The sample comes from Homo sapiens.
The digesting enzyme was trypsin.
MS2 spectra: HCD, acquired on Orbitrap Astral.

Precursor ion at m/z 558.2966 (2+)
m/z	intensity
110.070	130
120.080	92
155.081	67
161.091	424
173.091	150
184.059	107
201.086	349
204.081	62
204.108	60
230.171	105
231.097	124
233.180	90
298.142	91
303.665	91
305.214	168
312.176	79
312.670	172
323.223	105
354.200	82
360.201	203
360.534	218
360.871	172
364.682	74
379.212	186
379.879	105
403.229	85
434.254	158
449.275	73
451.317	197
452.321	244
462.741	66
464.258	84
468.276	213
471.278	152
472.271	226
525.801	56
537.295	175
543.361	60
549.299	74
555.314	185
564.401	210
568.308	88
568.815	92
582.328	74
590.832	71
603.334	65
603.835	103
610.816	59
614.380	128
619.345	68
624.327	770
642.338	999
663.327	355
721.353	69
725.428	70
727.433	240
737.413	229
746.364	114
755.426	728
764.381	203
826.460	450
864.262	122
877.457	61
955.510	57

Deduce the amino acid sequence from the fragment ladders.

Since the precursor at m/z 558.2966 has charge 2+, its neutral mass is 1114.579 Da.

b fragments, read from the N-terminus, starting with one proton (1.007):
b1 468.276: +467.269 = Y with the terminal +304.21
b2 555.314: +87.038 = S
b3 642.338: +87.024 = S
b4 755.426: +113.088 = L/I
b5 826.460: +71.034 = A
b6 955.510: +129.050 = E
What is left from the last b ion to MH+ less water: 142.07 = perhaps A + A

These singly charged ions give only part of the sequence: [TMTpro]-YSSLAE{142.07}. Leu and Ile weigh the same, so both are written L.

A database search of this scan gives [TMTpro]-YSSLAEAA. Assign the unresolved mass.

142.07 = AA (calculated 142.074)
Peptide mass: 1114.583 Da (calculated).

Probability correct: 98%
Annotation:
161.091: y2
305.214: tag ion
468.276: b1
537.295: b2-18
549.299: prec-18^2
555.314: b2
624.327: b3-18
642.338: b3
727.433: a4
737.413: b4-18
755.426: b4
826.460: b5
955.510: b6